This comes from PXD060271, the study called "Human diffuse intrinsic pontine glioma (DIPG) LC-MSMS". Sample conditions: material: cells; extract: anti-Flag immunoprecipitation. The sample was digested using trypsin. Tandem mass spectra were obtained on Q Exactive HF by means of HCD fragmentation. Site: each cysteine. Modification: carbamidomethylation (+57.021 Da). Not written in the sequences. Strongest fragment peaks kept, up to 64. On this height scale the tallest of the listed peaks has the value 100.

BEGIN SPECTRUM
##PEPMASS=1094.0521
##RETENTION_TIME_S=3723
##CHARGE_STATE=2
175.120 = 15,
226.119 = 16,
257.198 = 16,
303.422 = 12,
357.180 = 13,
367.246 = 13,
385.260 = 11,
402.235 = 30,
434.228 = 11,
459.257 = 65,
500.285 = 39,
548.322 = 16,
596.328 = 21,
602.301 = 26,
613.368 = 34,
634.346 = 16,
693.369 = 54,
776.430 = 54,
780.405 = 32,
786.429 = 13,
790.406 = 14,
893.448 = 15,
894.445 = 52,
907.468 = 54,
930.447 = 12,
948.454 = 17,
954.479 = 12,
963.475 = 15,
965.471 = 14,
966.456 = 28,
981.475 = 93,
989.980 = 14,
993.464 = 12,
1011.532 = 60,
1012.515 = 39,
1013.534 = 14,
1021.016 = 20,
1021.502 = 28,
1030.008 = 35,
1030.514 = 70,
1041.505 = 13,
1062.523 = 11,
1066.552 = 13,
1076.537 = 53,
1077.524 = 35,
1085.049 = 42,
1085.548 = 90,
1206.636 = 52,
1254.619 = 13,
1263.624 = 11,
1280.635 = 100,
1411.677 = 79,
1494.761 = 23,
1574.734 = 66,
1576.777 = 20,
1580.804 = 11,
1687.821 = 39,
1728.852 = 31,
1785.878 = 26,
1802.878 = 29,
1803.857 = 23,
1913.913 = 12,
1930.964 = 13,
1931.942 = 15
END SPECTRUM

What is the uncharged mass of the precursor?
2186.090 Da, the result of (m/z minus 1.00728) times 2.

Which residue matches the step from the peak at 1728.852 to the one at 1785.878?
The distance between the peaks is 57.026, which fits the residue mass of glycine (G), 57.021.

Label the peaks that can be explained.
* 402.235 = y4
* 459.257 = y5
* 693.369 = y7
* 780.405 = y8
* 894.445 = y9
* 981.475 = y10
* 1280.635 = y12
* 1411.677 = y13
* 1574.734 = y14
* 1687.821 = y15
* 1802.878 = y16
* 1030.008 = y18 2+
* 257.198 = b2
* 385.260 = b3
* 500.285 = b4
* 613.368 = b5
* 776.430 = b6
* 907.468 = b7
* 1206.636 = b9
* 1494.761 = b12
* 1728.852 = b14
* 1785.878 = b15
* 893.448 = b15 2+
* 1021.016 = b18 2+
* 963.475 = y10-H2O
* 1077.524 = y11-NH3
* 1263.624 = y12-NH3
* 1913.913 = y17-NH3
* 1021.502 = y18-NH3 2+
* 367.246 = b3-H2O
* 1076.537 = b8-NH3
* 1085.049 = parent-H2O 2+
* 1085.548 = parent-NH3 2+
* 357.180 = internal-QDL
* 1030.514 = y18 2+ M+1

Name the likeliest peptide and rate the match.
KKQDLYMWLSNSPHGPSAK (99%)

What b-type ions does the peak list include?
b2, b3, b4, b5, b6, b7, b9, b12, b14, b15 and b18.

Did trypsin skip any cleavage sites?
The enzyme failed to cut after K1 and K2, giving a count of 2.

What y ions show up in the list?
y4, y5, y7, y8, y9, y10, y12, y13, y14, y15, y16 and y18.